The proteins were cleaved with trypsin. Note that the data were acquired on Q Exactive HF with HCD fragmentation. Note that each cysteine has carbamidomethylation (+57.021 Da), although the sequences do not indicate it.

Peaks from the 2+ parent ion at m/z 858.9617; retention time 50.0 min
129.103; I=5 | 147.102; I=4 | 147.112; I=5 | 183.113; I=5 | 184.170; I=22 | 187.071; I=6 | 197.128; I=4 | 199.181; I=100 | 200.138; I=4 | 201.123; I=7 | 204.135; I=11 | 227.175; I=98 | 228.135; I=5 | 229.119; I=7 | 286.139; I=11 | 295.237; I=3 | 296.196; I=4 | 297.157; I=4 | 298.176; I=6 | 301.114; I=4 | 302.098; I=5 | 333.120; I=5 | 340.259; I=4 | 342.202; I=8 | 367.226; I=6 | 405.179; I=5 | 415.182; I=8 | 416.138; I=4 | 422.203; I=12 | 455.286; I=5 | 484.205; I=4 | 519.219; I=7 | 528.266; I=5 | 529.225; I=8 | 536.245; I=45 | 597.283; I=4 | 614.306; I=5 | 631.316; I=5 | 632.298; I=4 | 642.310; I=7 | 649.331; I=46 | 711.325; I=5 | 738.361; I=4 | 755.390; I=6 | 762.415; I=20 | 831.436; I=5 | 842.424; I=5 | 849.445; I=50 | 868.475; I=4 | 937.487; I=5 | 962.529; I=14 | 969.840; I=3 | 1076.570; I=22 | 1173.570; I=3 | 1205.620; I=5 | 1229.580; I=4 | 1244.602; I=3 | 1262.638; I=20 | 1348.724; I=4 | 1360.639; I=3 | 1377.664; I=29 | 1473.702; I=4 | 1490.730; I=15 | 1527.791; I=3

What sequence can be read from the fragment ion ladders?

In neutral form, the 2+ precursor at m/z 858.9617 has a mass of 1715.909 Da.

y ladder, read from the C-terminal end, beginning with water plus a proton (19.018):
y1 147.112: +128.094 = K
y2 204.135: +57.023 = G
y? 422.203: +218.068 = a gap, perhaps A + M(+15.99), or M + S
y? 536.245: +114.042 = N
y? 649.331: +113.086 = L/I
y? 762.415: +113.084 = L/I
y? 849.445: +87.030 = S
y? 962.529: +113.084 = L/I
y? 1076.570: +114.041 = N
y? 1205.620: +129.050 = E
y? 1262.638: +57.018 = G
y? 1377.664: +115.026 = D
Remaining mass between the last y ion and MH+: 339.25 = a stretch that the mass alone does not identify

b-ion ladder, read starting at the N-terminus, from a single proton (1.007):
b2 227.175: +226.168 = tentatively L/I + L/I
b3 340.259: +113.084 = L/I
b4 455.286: +115.027 = D
b? 755.390: +300.104 = a gap, perhaps H + Y, or N + W
b? 868.475: +113.085 = L/I

What the steps support is [gap 226.168]LDGENLSLLN[gap 218.068]GK; they leave the rest open. Read L as L or I.

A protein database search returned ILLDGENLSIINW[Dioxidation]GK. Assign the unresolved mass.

IL accounts for the 226.168 gap (calc. 226.168).
W[Dioxidation] accounts for the 218.068 gap (calc. 218.069).
The whole peptide comes to 1715.909 Da, against 1715.909 measured.

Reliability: 0.90
Peaks accounted for: 147.112 y1, 204.135 y2, 422.203 y3, 536.245 y4, 649.331 y5, 762.415 y6, 849.445 y7, 962.529 y8, 1076.570 y9, 1205.620 y10, 1262.638 y11, 1377.664 y12, 227.175 b2, 340.259 b3, 455.286 b4, 755.390 b7, 868.475 b8, 129.103 y1-H2O, 405.179 y3-NH3, 519.219 y4-NH3, 632.298 y5-NH3, 831.436 y7-H2O, 1360.639 y12-NH3, 738.361 b7-NH3, 199.181 a2, 183.113 int. LS-H2O, 187.071 int. GE, 200.138 int. NL-CO, 201.123 int. LS, 228.135 int. NL, 229.119 int. LD, 286.139 int. LDG, 301.114 int. GEN, 302.098 int. DGE, 333.120 int. NW[Dioxidation], 342.202 int. LLD, 415.182 int. LDGE, 416.138 int. DGEN